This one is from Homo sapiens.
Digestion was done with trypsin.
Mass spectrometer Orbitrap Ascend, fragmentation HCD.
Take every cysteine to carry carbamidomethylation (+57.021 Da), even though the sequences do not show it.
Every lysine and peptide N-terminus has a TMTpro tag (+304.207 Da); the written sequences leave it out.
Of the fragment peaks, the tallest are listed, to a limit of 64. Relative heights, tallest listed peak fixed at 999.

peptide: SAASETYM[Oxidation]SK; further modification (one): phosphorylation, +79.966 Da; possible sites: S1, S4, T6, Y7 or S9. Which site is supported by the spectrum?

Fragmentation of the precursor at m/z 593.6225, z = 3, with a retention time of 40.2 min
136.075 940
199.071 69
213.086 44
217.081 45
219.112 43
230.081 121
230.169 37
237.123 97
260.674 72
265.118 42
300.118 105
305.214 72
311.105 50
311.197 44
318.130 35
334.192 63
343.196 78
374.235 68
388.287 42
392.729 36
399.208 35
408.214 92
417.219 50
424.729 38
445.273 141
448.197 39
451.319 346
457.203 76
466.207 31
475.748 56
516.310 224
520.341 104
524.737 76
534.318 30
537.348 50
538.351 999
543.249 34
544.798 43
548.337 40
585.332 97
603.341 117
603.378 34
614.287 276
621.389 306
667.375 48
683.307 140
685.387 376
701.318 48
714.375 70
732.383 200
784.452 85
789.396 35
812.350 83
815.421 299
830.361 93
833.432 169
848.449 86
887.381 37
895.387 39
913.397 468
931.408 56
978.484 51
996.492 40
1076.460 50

Modification site S1, peptide S[Phospho]AASETYM[Oxidation]SK. Looking at b2+ at 543.249 and b3+ at 614.287, the match is with S1, not with S4. b3+ at 614.287, b4+ at 701.318 and b5+ at 830.361 can be matched with the modification on S1, but not with it on T6. The fragment evidence, b3+ at 614.287, b5+ at 830.361 and y4+ at 848.449, agrees with S1 but not with Y7.

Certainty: 99%
Fragment ions: 136.075 imm Y | 199.071 int. SE-H2O | 217.081 int. SE | 237.123 int. TY-CO | 260.674 y2-H2O++ | 265.118 int. TY | 300.118 int. SET-H2O | 305.214 tag ion | 311.105 int. YM[Oxidation] | 311.197 y3-CH4SO++ | 318.130 int. SET | 334.192 y3-H2O++ | 343.196 y3++ | 392.729 y4-CH4SO++ | 424.729 y4++ | 445.273 b2-H3PO4+ | 451.319 y1+ | 516.310 b3-H3PO4+ | 520.341 y2-H2O+ | 538.351 y2+ | 543.249 b2+ | 603.341 b4-H3PO4+ | 614.287 b3+ | 621.389 y3-CH4SO+ | 667.375 y3-H2O+ | 683.307 b4-H2O+ | 685.387 y3+ | 701.318 b4+ | 732.383 b5-H3PO4+ | 784.452 y4-CH4SO+ | 812.350 b5-H2O+ | 830.361 b5+ | 833.432 b6-H3PO4+ | 848.449 y4+ | 913.397 b6-H2O+ | 931.408 b6+ | 996.492 b7-H3PO4+ | 1076.460 b7-H2O+